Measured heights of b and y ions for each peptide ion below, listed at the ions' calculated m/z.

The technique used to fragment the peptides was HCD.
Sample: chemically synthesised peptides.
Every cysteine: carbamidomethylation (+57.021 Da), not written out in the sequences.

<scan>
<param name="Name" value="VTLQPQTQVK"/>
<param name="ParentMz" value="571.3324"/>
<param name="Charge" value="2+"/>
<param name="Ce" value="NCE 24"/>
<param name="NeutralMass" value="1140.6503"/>
<peakList>
<ion mz="700.399" intensity="999" assignment="y6+"/>
<ion mz="442.266" intensity="225" assignment="b4+"/>
<ion mz="201.123" intensity="210" assignment="b2+"/>
<ion mz="828.457" intensity="175" assignment="y7+"/>
<ion mz="471.274" intensity="139" assignment="y8++"/>
<ion mz="941.541" intensity="116" assignment="y8+"/>
<ion mz="521.798" intensity="97" assignment="y9++"/>
<ion mz="147.113" intensity="84" assignment="y1+"/>
<ion mz="475.287" intensity="46" assignment="y4+"/>
<ion mz="414.732" intensity="45" assignment="y7++"/>
</peakList>
</scan>

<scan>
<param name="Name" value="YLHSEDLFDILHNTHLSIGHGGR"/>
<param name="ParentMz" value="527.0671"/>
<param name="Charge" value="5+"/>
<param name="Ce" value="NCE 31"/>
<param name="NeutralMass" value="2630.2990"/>
<peakList>
<ion mz="542.953" intensity="999" assignment="y15+++"/>
<ion mz="745.315" intensity="632" assignment="b6+"/>
<ion mz="429.222" intensity="629" assignment="y12+++"/>
<ion mz="467.254" intensity="627" assignment="y9++"/>
<ion mz="466.916" intensity="604" assignment="y13+++"/>
<ion mz="591.976" intensity="530" assignment="y16+++"/>
<ion mz="643.329" intensity="510" assignment="y12++"/>
<ion mz="858.399" intensity="494" assignment="b7+"/>
<ion mz="483.242" intensity="445" assignment="y5+"/>
<ion mz="683.358" intensity="417" assignment="y7+"/>
<ion mz="504.611" intensity="314" assignment="y14+++"/>
<ion mz="574.800" intensity="301" assignment="y11++"/>
<ion mz="699.871" intensity="265" assignment="y13++"/>
<ion mz="289.162" intensity="191" assignment="y3+"/>
<ion mz="414.214" intensity="189" assignment="b3+"/>
<ion mz="398.725" intensity="185" assignment="y8++"/>
<ion mz="596.326" intensity="173" assignment="y6+"/>
<ion mz="373.161" intensity="125" assignment="b6++"/>
<ion mz="426.221" intensity="119" assignment="y4+"/>
<ion mz="796.442" intensity="118" assignment="y8+"/>
<ion mz="342.183" intensity="111" assignment="y7++"/>
<ion mz="517.778" intensity="105" assignment="y10++"/>
<ion mz="213.614" intensity="98" assignment="y4++"/>
<ion mz="1120.495" intensity="92" assignment="b9+"/>
<ion mz="756.413" intensity="89" assignment="y14++"/>
<ion mz="242.125" intensity="63" assignment="y5++"/>
<ion mz="630.288" intensity="59" assignment="b5+"/>
<ion mz="813.927" intensity="59" assignment="y15++"/>
<ion mz="298.667" intensity="54" assignment="y6++"/>
<ion mz="560.751" intensity="51" assignment="b9++"/>
<ion mz="429.703" intensity="49" assignment="b7++"/>
<ion mz="175.119" intensity="46" assignment="y1+"/>
<ion mz="501.246" intensity="40" assignment="b4+"/>
<ion mz="668.013" intensity="39" assignment="y18+++"/>
<ion mz="887.461" intensity="34" assignment="y16++"/>
<ion mz="933.501" intensity="33" assignment="y9+"/>
<ion mz="1034.549" intensity="28" assignment="y10+"/>
<ion mz="383.535" intensity="28" assignment="y11+++"/>
<ion mz="503.237" intensity="26" assignment="b8++"/>
<ion mz="311.839" intensity="25" assignment="y9+++"/>
<ion mz="277.155" intensity="24" assignment="b2+"/>
<ion mz="1005.468" intensity="23" assignment="b8+"/>
<ion mz="1233.579" intensity="19" assignment="b10+"/>
</peakList>
</scan>

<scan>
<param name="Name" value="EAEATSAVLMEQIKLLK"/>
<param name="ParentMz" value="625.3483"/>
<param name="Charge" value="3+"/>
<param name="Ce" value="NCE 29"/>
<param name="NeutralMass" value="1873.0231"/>
<peakList>
<ion mz="737.439" intensity="999" assignment="y13++"/>
<ion mz="686.915" intensity="808" assignment="y12++"/>
<ion mz="772.958" intensity="591" assignment="y14++"/>
<ion mz="1002.602" intensity="369" assignment="y8+"/>
<ion mz="837.479" intensity="348" assignment="y15++"/>
<ion mz="643.399" intensity="339" assignment="y11++"/>
<ion mz="201.087" intensity="323" assignment="b2+"/>
<ion mz="558.346" intensity="317" assignment="y9++"/>
<ion mz="1115.686" intensity="308" assignment="y9+"/>
<ion mz="607.881" intensity="295" assignment="y10++"/>
<ion mz="147.113" intensity="267" assignment="y1+"/>
<ion mz="871.561" intensity="231" assignment="y7+"/>
<ion mz="373.281" intensity="125" assignment="y3+"/>
<ion mz="260.197" intensity="124" assignment="y2+"/>
<ion mz="501.376" intensity="110" assignment="y4+"/>
<ion mz="501.804" intensity="107" assignment="y8++"/>
<ion mz="742.519" intensity="88" assignment="y6+"/>
<ion mz="1214.754" intensity="77" assignment="y10+"/>
<ion mz="187.144" intensity="70" assignment="y3++"/>
<ion mz="330.130" intensity="65" assignment="b3+"/>
<ion mz="614.460" intensity="64" assignment="y5+"/>
<ion mz="751.382" intensity="22" assignment="b14++"/>
</peakList>
</scan>

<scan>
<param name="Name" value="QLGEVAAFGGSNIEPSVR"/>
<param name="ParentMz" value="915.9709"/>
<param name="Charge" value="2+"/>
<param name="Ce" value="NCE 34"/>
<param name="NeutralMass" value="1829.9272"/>
<peakList>
<ion mz="458.272" intensity="999" assignment="y4+"/>
<ion mz="1015.517" intensity="956" assignment="y10+"/>
<ion mz="1304.659" intensity="913" assignment="y13+"/>
<ion mz="1162.585" intensity="871" assignment="y11+"/>
<ion mz="1233.622" intensity="774" assignment="y12+"/>
<ion mz="1589.792" intensity="306" assignment="y16+"/>
<ion mz="1403.728" intensity="272" assignment="y14+"/>
<ion mz="958.495" intensity="237" assignment="y9+"/>
<ion mz="175.119" intensity="213" assignment="y1+"/>
<ion mz="242.150" intensity="203" assignment="b2+"/>
<ion mz="428.214" intensity="189" assignment="b4+"/>
<ion mz="587.315" intensity="170" assignment="y5+"/>
<ion mz="901.474" intensity="107" assignment="y8+"/>
<ion mz="299.171" intensity="98" assignment="b3+"/>
<ion mz="814.442" intensity="71" assignment="y7+"/>
<ion mz="700.399" intensity="70" assignment="y6+"/>
<ion mz="1532.770" intensity="53" assignment="y15+"/>
<ion mz="527.282" intensity="40" assignment="b5+"/>
<ion mz="361.219" intensity="30" assignment="y3+"/>
<ion mz="598.320" intensity="30" assignment="b6+"/>
<ion mz="274.187" intensity="17" assignment="y2+"/>
<ion mz="669.357" intensity="16" assignment="b7+"/>
<ion mz="1702.876" intensity="10" assignment="y17+"/>
<ion mz="816.425" intensity="10" assignment="b8+"/>
</peakList>
</scan>

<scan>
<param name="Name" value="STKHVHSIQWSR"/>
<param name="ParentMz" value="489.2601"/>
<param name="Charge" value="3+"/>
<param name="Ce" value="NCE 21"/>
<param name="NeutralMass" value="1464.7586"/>
<peakList>
<ion mz="575.299" intensity="999" assignment="y9++"/>
<ion mz="576.289" intensity="818" assignment="y4+"/>
<ion mz="639.347" intensity="755" assignment="y10++"/>
<ion mz="345.688" intensity="729" assignment="b6++"/>
<ion mz="776.405" intensity="644" assignment="y6+"/>
<ion mz="445.746" intensity="518" assignment="b8++"/>
<ion mz="457.236" intensity="382" assignment="y7++"/>
<ion mz="448.230" intensity="343" assignment="y3+"/>
<ion mz="509.775" intensity="333" assignment="b9++"/>
<ion mz="389.204" intensity="275" assignment="b7++"/>
<ion mz="689.373" intensity="254" assignment="y5+"/>
<ion mz="777.400" intensity="234" assignment="b7+"/>
<ion mz="690.368" intensity="215" assignment="b6+"/>
<ion mz="506.770" intensity="172" assignment="y8++"/>
<ion mz="553.309" intensity="155" assignment="b5+"/>
<ion mz="189.087" intensity="143" assignment="b2+"/>
<ion mz="388.706" intensity="116" assignment="y6++"/>
<ion mz="317.182" intensity="112" assignment="b3+"/>
<ion mz="454.241" intensity="111" assignment="b4+"/>
<ion mz="913.464" intensity="55" assignment="y7+"/>
<ion mz="646.331" intensity="43" assignment="b11++"/>
<ion mz="288.648" intensity="41" assignment="y4++"/>
<ion mz="175.119" intensity="35" assignment="y1+"/>
</peakList>
</scan>

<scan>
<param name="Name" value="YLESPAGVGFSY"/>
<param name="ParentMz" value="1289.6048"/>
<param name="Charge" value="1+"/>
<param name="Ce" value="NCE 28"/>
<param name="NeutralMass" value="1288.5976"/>
<peakList>
<ion mz="797.383" intensity="999" assignment="y8+"/>
<ion mz="817.409" intensity="512" assignment="b8+"/>
<ion mz="884.415" intensity="268" assignment="y9+"/>
<ion mz="1021.499" intensity="180" assignment="b10+"/>
<ion mz="718.341" intensity="157" assignment="b7+"/>
<ion mz="874.430" intensity="126" assignment="b9+"/>
<ion mz="629.293" intensity="120" assignment="y6+"/>
<ion mz="493.229" intensity="113" assignment="b4+"/>
<ion mz="661.319" intensity="104" assignment="b6+"/>
<ion mz="700.330" intensity="83" assignment="y7+"/>
<ion mz="1108.531" intensity="74" assignment="b11+"/>
<ion mz="277.155" intensity="72" assignment="b2+"/>
<ion mz="406.197" intensity="65" assignment="b3+"/>
<ion mz="572.271" intensity="61" assignment="y5+"/>
<ion mz="1013.457" intensity="31" assignment="y10+"/>
<ion mz="269.113" intensity="30" assignment="y2+"/>
<ion mz="590.282" intensity="29" assignment="b5+"/>
<ion mz="473.203" intensity="20" assignment="y4+"/>
<ion mz="416.182" intensity="12" assignment="y3+"/>
<ion mz="1126.542" intensity="6" assignment="y11+"/>
</peakList>
</scan>

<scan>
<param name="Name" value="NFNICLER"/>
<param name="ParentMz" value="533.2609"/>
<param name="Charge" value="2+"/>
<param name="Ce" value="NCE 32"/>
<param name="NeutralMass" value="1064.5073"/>
<peakList>
<ion mz="804.403" intensity="999" assignment="y6+"/>
<ion mz="577.276" intensity="571" assignment="y4+"/>
<ion mz="690.360" intensity="441" assignment="y5+"/>
<ion mz="262.119" intensity="355" assignment="b2+"/>
<ion mz="417.246" intensity="159" assignment="y3+"/>
<ion mz="175.119" intensity="152" assignment="y1+"/>
<ion mz="376.162" intensity="133" assignment="b3+"/>
<ion mz="304.162" intensity="88" assignment="y2+"/>
<ion mz="951.472" intensity="47" assignment="y7+"/>
<ion mz="489.246" intensity="19" assignment="b4+"/>
<ion mz="345.684" intensity="18" assignment="y5++"/>
<ion mz="476.239" intensity="11" assignment="y7++"/>
<ion mz="289.142" intensity="7" assignment="y4++"/>
<ion mz="402.705" intensity="6" assignment="y6++"/>
<ion mz="649.276" intensity="2" assignment="b5+"/>
</peakList>
</scan>

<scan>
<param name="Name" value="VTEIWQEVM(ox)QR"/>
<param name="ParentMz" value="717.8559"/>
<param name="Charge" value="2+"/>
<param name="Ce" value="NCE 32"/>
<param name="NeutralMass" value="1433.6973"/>
<peakList>
<ion mz="992.462" intensity="999" assignment="y7+"/>
<ion mz="806.383" intensity="728" assignment="y6+"/>
<ion mz="330.166" intensity="564" assignment="b3+"/>
<ion mz="678.324" intensity="498" assignment="y5+"/>
<ion mz="201.123" intensity="285" assignment="b2+"/>
<ion mz="549.281" intensity="263" assignment="y4+"/>
<ion mz="450.213" intensity="230" assignment="y3+"/>
<ion mz="1105.546" intensity="218" assignment="y8+"/>
<ion mz="443.250" intensity="172" assignment="b4+"/>
<ion mz="1234.589" intensity="143" assignment="y9+"/>
<ion mz="303.178" intensity="117" assignment="y2+"/>
<ion mz="175.119" intensity="102" assignment="y1+"/>
<ion mz="629.329" intensity="82" assignment="b5+"/>
<ion mz="496.735" intensity="80" assignment="y7++"/>
<ion mz="886.430" intensity="22" assignment="b7+"/>
<ion mz="1335.636" intensity="21" assignment="y10+"/>
<ion mz="757.388" intensity="17" assignment="b6+"/>
<ion mz="668.322" intensity="14" assignment="y10++"/>
<ion mz="553.277" intensity="13" assignment="y8++"/>
<ion mz="403.695" intensity="11" assignment="y6++"/>
<ion mz="985.499" intensity="9" assignment="b8+"/>
</peakList>
</scan>

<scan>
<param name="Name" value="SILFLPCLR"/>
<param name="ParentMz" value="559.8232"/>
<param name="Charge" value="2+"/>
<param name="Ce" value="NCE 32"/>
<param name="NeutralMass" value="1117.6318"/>
<peakList>
<ion mz="545.286" intensity="999" assignment="y4+"/>
<ion mz="805.439" intensity="725" assignment="y6+"/>
<ion mz="918.523" intensity="581" assignment="y7+"/>
<ion mz="201.123" intensity="543" assignment="b2+"/>
<ion mz="658.370" intensity="482" assignment="y5+"/>
<ion mz="314.207" intensity="281" assignment="b3+"/>
<ion mz="461.276" intensity="76" assignment="b4+"/>
<ion mz="175.119" intensity="52" assignment="y1+"/>
<ion mz="329.689" intensity="49" assignment="y5++"/>
<ion mz="273.147" intensity="44" assignment="y4++"/>
<ion mz="448.234" intensity="19" assignment="y3+"/>
<ion mz="288.203" intensity="13" assignment="y2+"/>
<ion mz="574.360" intensity="7" assignment="b5+"/>
<ion mz="459.765" intensity="6" assignment="y7++"/>
</peakList>
</scan>

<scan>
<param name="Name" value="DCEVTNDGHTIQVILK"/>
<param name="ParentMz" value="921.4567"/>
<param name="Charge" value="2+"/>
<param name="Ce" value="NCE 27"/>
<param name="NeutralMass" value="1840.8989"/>
<peakList>
<ion mz="405.107" intensity="999" assignment="b3+"/>
<ion mz="1338.738" intensity="870" assignment="y12+"/>
<ion mz="735.320" intensity="757" assignment="b13++"/>
<ion mz="260.197" intensity="581" assignment="y2+"/>
<ion mz="276.065" intensity="481" assignment="b2+"/>
<ion mz="1469.633" intensity="353" assignment="b13+"/>
<ion mz="147.113" intensity="339" assignment="y1+"/>
<ion mz="685.786" intensity="292" assignment="b12++"/>
<ion mz="504.176" intensity="281" assignment="b4+"/>
<ion mz="1123.647" intensity="280" assignment="y10+"/>
<ion mz="600.408" intensity="278" assignment="y5+"/>
<ion mz="1582.717" intensity="275" assignment="b14+"/>
</peakList>
</scan>

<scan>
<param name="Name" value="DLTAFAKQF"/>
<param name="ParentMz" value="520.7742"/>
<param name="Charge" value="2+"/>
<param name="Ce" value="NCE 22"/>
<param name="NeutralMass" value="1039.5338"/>
<peakList>
<ion mz="812.430" intensity="999" assignment="y7+"/>
<ion mz="640.345" intensity="999" assignment="y5+"/>
<ion mz="229.118" intensity="809" assignment="b2+"/>
<ion mz="711.382" intensity="700" assignment="y6+"/>
<ion mz="330.166" intensity="600" assignment="b3+"/>
<ion mz="166.086" intensity="507" assignment="y1+"/>
<ion mz="406.719" intensity="506" assignment="y7++"/>
<ion mz="493.277" intensity="456" assignment="y4+"/>
<ion mz="875.462" intensity="390" assignment="b8+"/>
<ion mz="422.240" intensity="218" assignment="y3+"/>
<ion mz="401.203" intensity="199" assignment="b4+"/>
<ion mz="294.145" intensity="177" assignment="y2+"/>
<ion mz="619.309" intensity="153" assignment="b6+"/>
<ion mz="548.271" intensity="141" assignment="b5+"/>
<ion mz="747.404" intensity="116" assignment="b7+"/>
<ion mz="438.235" intensity="88" assignment="b8++"/>
<ion mz="320.676" intensity="42" assignment="y5++"/>
<ion mz="463.261" intensity="25" assignment="y8++"/>
<ion mz="356.195" intensity="12" assignment="y6++"/>
</peakList>
</scan>